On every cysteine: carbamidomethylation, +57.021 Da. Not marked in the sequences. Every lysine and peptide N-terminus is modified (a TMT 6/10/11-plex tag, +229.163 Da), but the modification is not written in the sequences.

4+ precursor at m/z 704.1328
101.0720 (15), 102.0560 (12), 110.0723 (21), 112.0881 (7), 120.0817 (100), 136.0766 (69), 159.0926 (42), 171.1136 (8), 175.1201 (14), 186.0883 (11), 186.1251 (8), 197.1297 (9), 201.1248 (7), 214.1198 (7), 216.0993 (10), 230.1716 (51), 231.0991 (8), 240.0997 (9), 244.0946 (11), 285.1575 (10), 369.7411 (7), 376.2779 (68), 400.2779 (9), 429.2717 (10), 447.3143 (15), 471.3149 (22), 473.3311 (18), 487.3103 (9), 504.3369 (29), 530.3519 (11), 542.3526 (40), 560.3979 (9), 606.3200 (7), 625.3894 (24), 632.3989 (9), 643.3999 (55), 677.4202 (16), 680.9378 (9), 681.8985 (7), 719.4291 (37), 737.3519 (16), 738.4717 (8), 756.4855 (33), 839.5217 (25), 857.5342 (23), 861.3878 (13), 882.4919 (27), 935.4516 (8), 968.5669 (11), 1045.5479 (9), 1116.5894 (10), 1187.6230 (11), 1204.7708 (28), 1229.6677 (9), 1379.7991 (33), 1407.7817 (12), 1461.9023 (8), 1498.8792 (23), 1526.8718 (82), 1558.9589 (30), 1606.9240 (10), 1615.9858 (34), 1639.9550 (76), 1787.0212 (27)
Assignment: GIAATLTEQDIANVAAYYSQQK
Reliability: high, 99%
Molecular formula: C119[13C]8H203N29[15N]2O40
Calculated monoisotopic mass: 2812.5013 Da
Matched intensity: 44%
Bonds covered: 15 of 21
Order not shown by the fragments: G1-I2, E8-D10, I11-V14
Fragment matches:
ion	m/z
imm. Q	101.0720
imm. E	102.0560
imm. Y	136.0766
intact tag	230.1716
internal ANV	285.1575
y1	376.2779
b2	400.2779
b3	471.3149
y2-NH3	487.3103
y2	504.3369
b4	542.3526
b5-H2O	625.3894
y3	632.3989
b5	643.3999
y4	719.4291
b6-H2O	738.4717
b6	756.4855
b7-H2O	839.5217
b7	857.5342
y5	882.4919
b8-H2O	968.5669
y6	1045.5479
y7	1116.5894
y8	1187.6230
b10	1229.6677

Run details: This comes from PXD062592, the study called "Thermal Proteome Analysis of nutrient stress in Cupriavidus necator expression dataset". Sample: Cupriavidus necator H16. Recorded for this sample: strain: H16; material: cells. Proteins were cut into peptides with trypsin. MS used: Q Exactive. Note that fragments of known charge are reported as if singly charged.